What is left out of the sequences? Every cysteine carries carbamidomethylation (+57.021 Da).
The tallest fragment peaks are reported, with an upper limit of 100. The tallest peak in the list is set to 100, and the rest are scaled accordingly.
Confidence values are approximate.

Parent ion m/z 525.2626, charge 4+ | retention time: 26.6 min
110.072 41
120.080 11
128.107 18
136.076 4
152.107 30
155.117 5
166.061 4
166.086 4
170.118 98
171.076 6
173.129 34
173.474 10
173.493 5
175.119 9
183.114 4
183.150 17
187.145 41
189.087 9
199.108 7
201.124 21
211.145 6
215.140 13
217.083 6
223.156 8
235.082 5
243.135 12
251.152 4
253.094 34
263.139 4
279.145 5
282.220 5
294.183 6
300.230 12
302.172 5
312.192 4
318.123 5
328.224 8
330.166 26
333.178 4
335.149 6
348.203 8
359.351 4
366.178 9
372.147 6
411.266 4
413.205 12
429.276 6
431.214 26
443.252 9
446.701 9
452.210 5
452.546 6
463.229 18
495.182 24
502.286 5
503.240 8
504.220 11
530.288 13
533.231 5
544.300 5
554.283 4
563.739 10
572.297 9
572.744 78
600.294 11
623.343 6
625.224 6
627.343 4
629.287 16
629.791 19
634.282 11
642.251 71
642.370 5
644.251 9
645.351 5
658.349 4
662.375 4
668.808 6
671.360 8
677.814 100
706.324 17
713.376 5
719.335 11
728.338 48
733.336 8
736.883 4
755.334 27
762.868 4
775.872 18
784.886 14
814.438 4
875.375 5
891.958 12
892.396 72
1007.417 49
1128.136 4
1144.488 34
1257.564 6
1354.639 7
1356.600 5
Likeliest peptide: VTDK[hydroxyisobutyryl]LTPIHDHIFCCR
Certainty: probable, 90%
Other possibilities: none in contention
Error: +3.7 ppm
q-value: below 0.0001
From protein: Proteasome subunit beta type-6 (Psmb6, Q60692)
Position in protein: 63-78
Precursor neutral mass: 2097.021 Da
Order not fixed by the main ion series: V1-T2
Explained peaks: [(677.814, "y10^2+"), (572.744, "y8^2+"), (892.396, "y6"), (642.251, "y4"), (1007.417, "y7"), (728.338, "y11^2+"), (110.072, "imm H"), (187.145, "internal LT-CO"), (253.094, "internal HD"), (1144.488, "y8"), (173.129, "a2"), (755.334, "y5"), (330.166, "internal DK[hydroxyisobutyryl]"), (431.214, "internal TDK[hydroxyisobutyryl]"), (495.182, "y3"), (201.124, "b2"), (629.791, "y9^2+ isotope"), (463.229, "internal PIHD"), (775.872, "y12-H2O^2+"), (183.150, "internal PI-CO"), (629.287, "y9^2+"), (784.886, "y12^2+"), (530.288, "b4"), (215.140, "internal LT"), (413.205, "internal TDK[hydroxyisobutyryl]-H2O"), (300.230, "internal K[hydroxyisobutyryl]L-CO"), (891.958, "y13^2+"), (719.335, "y11-H2O^2+"), (504.220, "y7^2+"), (600.294, "internal PIHDH"), (120.080, "imm F"), (563.739, "y8-H2O^2+"), (446.701, "y6^2+"), (175.119, "y1"), (443.252, "internal DK[hydroxyisobutyryl]L"), (366.178, "internal IHD"), (189.087, "internal TD-CO"), (503.240, "internal IHDH"), (328.224, "internal K[hydroxyisobutyryl]L"), (348.203, "internal PIH"), (223.156, "internal IH-CO"), (199.108, "internal TP"), (452.546, "y10^3+ isotope"), (217.083, "internal TD"), (1257.564, "y9"), (335.149, "y2"), (668.808, "y10-H2O^2+"), (429.276, "internal K[hydroxyisobutyryl]LT"), (625.224, "y4-NH3"), (294.183, "internal LTP-H2O"), (211.145, "internal PI"), (875.375, "y6-NH3"), (302.172, "internal DK[hydroxyisobutyryl]-CO"), (544.300, "internal TDK[hydroxyisobutyryl]L"), (318.123, "y2-NH3"), (502.286, "a4"), (713.376, "internal PIHDHI"), (452.210, "y10^3+"), (251.152, "internal IH"), (312.192, "internal LTP"), (183.114, "b2-H2O")]

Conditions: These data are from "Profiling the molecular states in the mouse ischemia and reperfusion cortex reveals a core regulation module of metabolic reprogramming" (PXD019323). The sample was prepared from Mus musculus. The digesting enzyme was trypsin. Recorded with HCD fragmentation (instrument: Q Exactive Plus).